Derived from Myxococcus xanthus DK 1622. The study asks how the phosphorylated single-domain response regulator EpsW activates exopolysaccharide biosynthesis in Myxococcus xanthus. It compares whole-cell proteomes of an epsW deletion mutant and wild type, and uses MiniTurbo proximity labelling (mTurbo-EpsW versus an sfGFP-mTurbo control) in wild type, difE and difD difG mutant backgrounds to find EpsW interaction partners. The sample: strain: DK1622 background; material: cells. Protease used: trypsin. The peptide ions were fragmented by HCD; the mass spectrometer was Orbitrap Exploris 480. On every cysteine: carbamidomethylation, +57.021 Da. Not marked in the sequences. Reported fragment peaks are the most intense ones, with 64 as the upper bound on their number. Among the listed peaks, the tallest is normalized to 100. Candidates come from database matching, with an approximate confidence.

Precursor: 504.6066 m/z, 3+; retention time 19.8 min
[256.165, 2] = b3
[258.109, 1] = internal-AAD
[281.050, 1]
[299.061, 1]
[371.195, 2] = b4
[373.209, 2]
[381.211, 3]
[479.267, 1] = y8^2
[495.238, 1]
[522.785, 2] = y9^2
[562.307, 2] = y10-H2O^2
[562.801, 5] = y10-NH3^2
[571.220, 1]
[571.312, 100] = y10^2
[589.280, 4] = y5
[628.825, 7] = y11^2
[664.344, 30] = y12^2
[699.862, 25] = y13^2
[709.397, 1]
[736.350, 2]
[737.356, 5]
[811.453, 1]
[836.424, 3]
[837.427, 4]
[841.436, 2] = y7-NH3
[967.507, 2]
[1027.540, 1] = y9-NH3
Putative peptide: LAADPSVIRPMGER
ID confidence: 0.99
Monoisotopic mass: 1510.7926 Da | Error: +3.5 ppm | Intensity explained: 87% | Bond coverage: 7 of 13 | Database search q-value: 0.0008 | Source protein: Glycosyl transferase, group 1 (MXAN_7441, Q1CVM7) | Protein's organism: Myxococcus xanthus | Measured neutral mass: 1510.798 Da